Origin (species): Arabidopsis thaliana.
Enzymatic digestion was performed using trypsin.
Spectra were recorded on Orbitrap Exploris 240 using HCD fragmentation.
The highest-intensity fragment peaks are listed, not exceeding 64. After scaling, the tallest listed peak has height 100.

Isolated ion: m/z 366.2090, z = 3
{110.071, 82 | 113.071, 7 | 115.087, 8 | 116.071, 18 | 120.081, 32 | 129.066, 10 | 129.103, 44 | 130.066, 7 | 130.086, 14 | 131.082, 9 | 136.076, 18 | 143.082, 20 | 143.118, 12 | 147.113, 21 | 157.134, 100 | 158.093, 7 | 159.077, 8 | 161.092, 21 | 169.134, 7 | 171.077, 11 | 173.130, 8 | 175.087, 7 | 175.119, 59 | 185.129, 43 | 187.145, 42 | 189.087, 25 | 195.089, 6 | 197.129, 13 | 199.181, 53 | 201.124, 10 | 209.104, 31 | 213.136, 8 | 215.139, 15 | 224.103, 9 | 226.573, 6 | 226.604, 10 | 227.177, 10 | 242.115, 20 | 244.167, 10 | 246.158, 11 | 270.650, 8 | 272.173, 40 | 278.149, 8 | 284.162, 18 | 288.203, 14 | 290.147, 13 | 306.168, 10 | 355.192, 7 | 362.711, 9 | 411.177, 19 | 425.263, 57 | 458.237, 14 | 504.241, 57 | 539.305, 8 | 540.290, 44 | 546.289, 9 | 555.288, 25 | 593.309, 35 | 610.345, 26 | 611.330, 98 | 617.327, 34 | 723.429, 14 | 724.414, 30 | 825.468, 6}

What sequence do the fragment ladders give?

Since the precursor at m/z 366.2090 has charge 3+, its neutral mass is 1095.605 Da.

y-ion series, C-terminus onward, starting at 19.018 (water plus a proton):
y1 175.119: +156.101 = R
y2 288.203: +113.084 = L/I
y3 425.263: +137.060 = H
y4 540.290: +115.027 = a gap consistent with D
y5 611.330: +71.040 = A
y6 724.414: +113.084 = L/I
y7 825.468: +101.054 = T
Final y -> MH+: 271.14 = perhaps D + R (order unknown)

Putting the steps together: (271.14 Da)TLA(115.027 Da)HLR. This is not a full sequence. Any L could be I.

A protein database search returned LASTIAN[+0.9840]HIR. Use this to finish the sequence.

271.14 = LAS (calculated 271.153)
115.027 = N[+0.9840] (calculated 115.027)
Calculated mass 1095.604 Da; observed 1095.605 Da.

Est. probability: 99%
Peak labels: 175.119 (y1); 288.203 (y2); 425.263 (y3); 213.136 (y3^2); 540.290 (y4); 270.650 (y4^2); 611.330 (y5); 306.168 (y5^2); 724.414 (y6); 362.711 (y6^2); 825.468 (y7); 185.129 (b2); 158.093 (y1-17); 157.134 (a2); 244.167 (a3); 131.082 (internal AS-28); 159.077 (internal AS); 161.092 (internal ST-28); 171.077 (internal ST-18); 187.145 (internal TI-28); 189.087 (internal ST); 197.129 (internal TI-18); 215.139 (internal TI); 110.071 (imm(H))